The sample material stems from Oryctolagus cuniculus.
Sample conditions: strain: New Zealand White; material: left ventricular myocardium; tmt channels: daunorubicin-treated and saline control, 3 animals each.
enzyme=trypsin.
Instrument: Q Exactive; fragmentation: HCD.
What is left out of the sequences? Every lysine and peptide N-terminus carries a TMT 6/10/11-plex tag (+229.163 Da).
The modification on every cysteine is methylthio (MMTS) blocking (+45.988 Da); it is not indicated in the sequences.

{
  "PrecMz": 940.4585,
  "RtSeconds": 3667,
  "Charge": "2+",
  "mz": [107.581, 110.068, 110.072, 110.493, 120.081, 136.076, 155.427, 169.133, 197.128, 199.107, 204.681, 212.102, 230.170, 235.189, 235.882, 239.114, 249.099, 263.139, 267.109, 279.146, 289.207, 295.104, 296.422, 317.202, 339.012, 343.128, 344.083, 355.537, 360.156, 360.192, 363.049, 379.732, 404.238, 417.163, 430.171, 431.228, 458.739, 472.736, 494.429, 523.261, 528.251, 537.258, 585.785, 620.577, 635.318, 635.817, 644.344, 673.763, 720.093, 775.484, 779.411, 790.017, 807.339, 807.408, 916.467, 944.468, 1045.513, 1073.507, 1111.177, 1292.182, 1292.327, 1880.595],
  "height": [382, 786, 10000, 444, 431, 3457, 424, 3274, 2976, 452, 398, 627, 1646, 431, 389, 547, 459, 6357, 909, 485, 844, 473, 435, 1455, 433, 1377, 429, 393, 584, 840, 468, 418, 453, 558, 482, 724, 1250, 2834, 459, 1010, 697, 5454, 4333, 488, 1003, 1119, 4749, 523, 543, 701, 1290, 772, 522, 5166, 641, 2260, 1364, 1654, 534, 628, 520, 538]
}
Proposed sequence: SPTEYHEPVYANPF
Estimated confidence: almost certain
Lower-ranked matches: n/a
Modified residues: only the fixed ones | Molecular formula: C85[13C]4H123N18[15N]O26 | Monoisotopic mass: 1878.8991 Da | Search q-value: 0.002 | Species: Oryctolagus cuniculus | Cleavage: one end was not made by the enzyme
Annotation:
Imm-H	110.072
Imm-F	120.081
Imm-Y	136.076
int. PV-CO	169.133
int. PV	197.128
int. PT	199.107
int. NP	212.102
intact tag	230.170
int. HE-CO	239.114
int. HE-H2O	249.099
y2	263.139
int. HE	267.109
a1	289.207
b1	317.202
y3-NH3	360.156
int. PVY	360.192
int. EYH	430.171
int. PVYA	431.228
b7-H2O++	528.251
b7++	537.258
b8++	585.785
b9++	635.318
b9++ iso1	635.817
b4	644.344
a5	779.411
b5	807.408
a6	916.467
b6	944.468
a7	1045.513
b7	1073.507